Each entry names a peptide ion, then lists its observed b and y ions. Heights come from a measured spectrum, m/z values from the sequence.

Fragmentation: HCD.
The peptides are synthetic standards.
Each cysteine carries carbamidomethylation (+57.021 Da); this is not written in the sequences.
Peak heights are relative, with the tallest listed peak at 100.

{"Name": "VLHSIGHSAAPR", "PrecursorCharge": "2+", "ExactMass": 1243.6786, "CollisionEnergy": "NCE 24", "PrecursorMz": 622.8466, "masses": [272.17, 343.21, 350.22, 437.25, 501.28, 516.77, 550.33, 573.31, 607.36, 638.34, 695.36, 744.42, 808.44, 831.45, 895.47, 902.48, 973.52, 1032.53], "heights": [5, 4, 24, 11, 5, 100, 13, 11, 4, 7, 28, 5, 12, 4, 31, 3, 7, 6], "annotation": ["y2+", "y3+", "b3+", "b4+", "y5+", "y10++", "b5+", "y11++", "b6+", "y6+", "y7+", "b7+", "y8+", "b8+", "y9+", "b9+", "b10+", "y10+"]}

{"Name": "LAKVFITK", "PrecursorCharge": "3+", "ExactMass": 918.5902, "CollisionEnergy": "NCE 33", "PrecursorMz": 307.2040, "masses": [147.11, 185.13, 248.16, 313.22, 361.24, 368.24, 403.76, 412.29, 508.31, 559.36, 607.38, 735.48], "heights": [44, 7, 100, 2, 31, 5, 1, 7, 32, 5, 37, 3], "annotation": ["y1+", "b2+", "y2+", "b3+", "y3+", "y6++", "y7++", "b4+", "y4+", "b5+", "y5+", "y6+"]}

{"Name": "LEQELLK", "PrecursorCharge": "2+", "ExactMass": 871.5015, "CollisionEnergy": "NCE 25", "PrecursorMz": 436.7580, "masses": [147.11, 243.13, 260.20, 315.69, 371.19, 373.28, 500.24, 502.32, 630.38, 726.40, 759.42], "heights": [12, 43, 8, 2, 9, 7, 5, 11, 100, 1, 76], "annotation": ["y1+", "b2+", "y2+", "y5++", "b3+", "y3+", "b4+", "y4+", "y5+", "b6+", "y6+"]}

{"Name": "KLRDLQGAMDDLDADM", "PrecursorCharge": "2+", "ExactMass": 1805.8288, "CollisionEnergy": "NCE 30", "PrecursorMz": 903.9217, "masses": [150.06, 242.19, 265.09, 336.12, 398.29, 441.76, 451.15, 507.28, 513.31, 564.23, 564.80, 622.31, 626.40, 678.85, 736.36, 754.46, 771.88, 811.48, 829.40, 882.52, 1013.56, 1053.39, 1128.58, 1243.61, 1356.69, 1471.72, 1542.76], "heights": [11, 2, 21, 2, 5, 9, 4, 9, 14, 4, 21, 78, 11, 24, 100, 35, 26, 10, 80, 26, 17, 2, 20, 23, 7, 6, 2], "annotation": ["y1+", "b2+", "y2+", "y3+", "b3+", "b8++", "y4+", "b9++", "b4+", "y5+", "b10++", "b11++", "b5+", "b12++", "b13++", "b6+", "b14++", "b7+", "b15++", "b8+", "b9+", "y10+", "b10+", "b11+", "b12+", "b13+", "b14+"]}

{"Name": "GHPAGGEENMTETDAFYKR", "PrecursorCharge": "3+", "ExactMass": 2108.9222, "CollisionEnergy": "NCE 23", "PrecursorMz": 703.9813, "masses": [175.12, 195.09, 342.70, 363.18, 425.18, 450.73, 684.38, 849.35, 874.38, 900.46, 909.90, 958.43, 1029.50, 1130.55], "heights": [1, 47, 2, 2, 1, 1, 2, 2, 4, 2, 3, 100, 2, 2], "annotation": ["y1+", "b2+", "y5++", "b4+", "b9++", "y7++", "y5+", "b9+", "y15++", "y7+", "y16++", "y17++", "y8+", "y9+"]}

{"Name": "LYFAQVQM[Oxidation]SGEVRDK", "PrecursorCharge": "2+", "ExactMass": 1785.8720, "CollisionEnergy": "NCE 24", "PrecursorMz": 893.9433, "masses": [147.11, 277.15, 418.24, 424.22, 495.26, 517.31, 623.32, 646.35, 646.82, 682.34, 703.37, 722.39, 755.87, 790.41, 820.89, 837.40, 850.45, 937.44, 997.48, 1065.50, 1164.57, 1292.63, 1363.66], "heights": [3, 36, 24, 30, 18, 27, 18, 6, 18, 36, 12, 30, 100, 21, 15, 21, 9, 27, 6, 70, 36, 15, 6], "annotation": ["y1+", "b2+", "y3+", "b3+", "b4+", "y4+", "b5+", "y5+", "y11++", "y12++", "y6+", "b6+", "y13++", "y7+", "b14++", "y14++", "b7+", "y8+", "b8+", "y9+", "y10+", "y11+", "y12+"]}

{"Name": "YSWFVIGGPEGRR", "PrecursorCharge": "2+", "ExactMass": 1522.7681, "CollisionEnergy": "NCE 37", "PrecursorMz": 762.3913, "masses": [175.12, 251.10, 388.24, 421.24, 437.18, 470.77, 544.30, 584.25, 614.34, 637.34, 671.36, 680.86, 683.32, 728.38, 841.46, 940.53, 1087.60, 1349.66], "heights": [100, 19, 25, 13, 63, 18, 30, 25, 14, 46, 12, 38, 12, 58, 46, 29, 22, 13], "annotation": ["y1+", "b2+", "y3+", "y8++", "b3+", "y9++", "y10++", "b4+", "y5+", "y11++", "y6+", "y12++", "b5+", "y7+", "y8+", "y9+", "y10+", "b12+"]}

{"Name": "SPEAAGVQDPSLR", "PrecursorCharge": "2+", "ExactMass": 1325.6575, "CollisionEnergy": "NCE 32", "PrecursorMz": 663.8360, "masses": [175.12, 185.09, 288.20, 314.13, 385.17, 456.21, 472.29, 513.23, 587.31, 612.30, 620.32, 715.37, 814.44, 855.38, 871.46, 942.50, 1013.54, 1142.58], "heights": [6, 21, 1, 31, 21, 11, 100, 6, 7, 4, 9, 23, 10, 3, 58, 47, 31, 17], "annotation": ["y1+", "b2+", "y2+", "b3+", "b4+", "b5+", "y4+", "b6+", "y5+", "b7+", "y12++", "y6+", "y7+", "b9+", "y8+", "y9+", "y10+", "y11+"]}

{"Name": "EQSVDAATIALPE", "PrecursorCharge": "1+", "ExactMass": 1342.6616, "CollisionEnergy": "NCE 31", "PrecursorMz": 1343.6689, "masses": [245.11, 258.11, 345.14, 444.21, 559.24, 630.27, 701.31, 802.36, 915.44, 986.48], "heights": [56, 100, 32, 85, 66, 78, 80, 78, 66, 66], "annotation": ["y2+", "b2+", "b3+", "b4+", "b5+", "b6+", "b7+", "b8+", "b9+", "b10+"]}

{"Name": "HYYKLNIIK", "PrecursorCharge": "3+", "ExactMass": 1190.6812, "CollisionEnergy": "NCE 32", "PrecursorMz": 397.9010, "masses": [147.11, 244.17, 260.20, 296.65, 301.13, 353.19, 364.76, 373.28, 410.21, 464.19, 466.75, 487.32, 523.30, 527.82, 592.29, 600.41, 705.37, 728.50, 819.41, 891.57, 932.50], "heights": [78, 3, 49, 2, 100, 16, 2, 10, 15, 24, 11, 23, 3, 3, 13, 21, 10, 10, 9, 2, 4], "annotation": ["y1+", "y4++", "y2+", "b4++", "b2+", "b5++", "y6++", "y3+", "b6++", "b3+", "b7++", "y4+", "b8++", "y8++", "b4+", "y5+", "b5+", "y6+", "b6+", "y7+", "b7+"]}